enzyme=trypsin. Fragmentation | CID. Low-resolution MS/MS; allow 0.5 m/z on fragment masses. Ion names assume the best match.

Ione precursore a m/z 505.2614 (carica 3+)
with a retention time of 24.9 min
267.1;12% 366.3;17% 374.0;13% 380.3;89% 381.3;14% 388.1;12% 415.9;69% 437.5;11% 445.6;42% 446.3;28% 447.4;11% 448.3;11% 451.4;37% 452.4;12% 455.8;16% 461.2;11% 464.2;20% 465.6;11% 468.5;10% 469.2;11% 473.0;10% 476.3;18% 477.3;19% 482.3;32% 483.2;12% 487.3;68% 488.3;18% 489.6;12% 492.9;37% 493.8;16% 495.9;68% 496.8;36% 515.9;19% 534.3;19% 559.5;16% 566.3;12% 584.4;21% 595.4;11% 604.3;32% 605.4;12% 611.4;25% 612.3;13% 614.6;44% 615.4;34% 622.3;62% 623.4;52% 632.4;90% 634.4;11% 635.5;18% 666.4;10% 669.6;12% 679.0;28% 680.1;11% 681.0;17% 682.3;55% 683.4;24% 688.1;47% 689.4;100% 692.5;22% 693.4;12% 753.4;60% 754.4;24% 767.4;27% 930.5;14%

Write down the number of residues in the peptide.
Peptide length = 11 residues.

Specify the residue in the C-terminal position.
R, that is, arginine.

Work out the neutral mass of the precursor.
Neutral mass: 1512.762 Da; formula: (m/z − 1.00728) × 3.

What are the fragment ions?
{"476.3": "y3", "604.3": "y4", "767.4": "y5", "930.5": "y6", "534.3": "y7²⁺", "632.4": "y9²⁺", "689.4": "y10²⁺", "584.4": "b5", "455.8": "b7²⁺", "605.4": "y4 13C"}

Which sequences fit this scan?
* K[Label:13C(6)15N(2)]NPVHYYQYQR[Label:13C(6)15N(4)], almost certain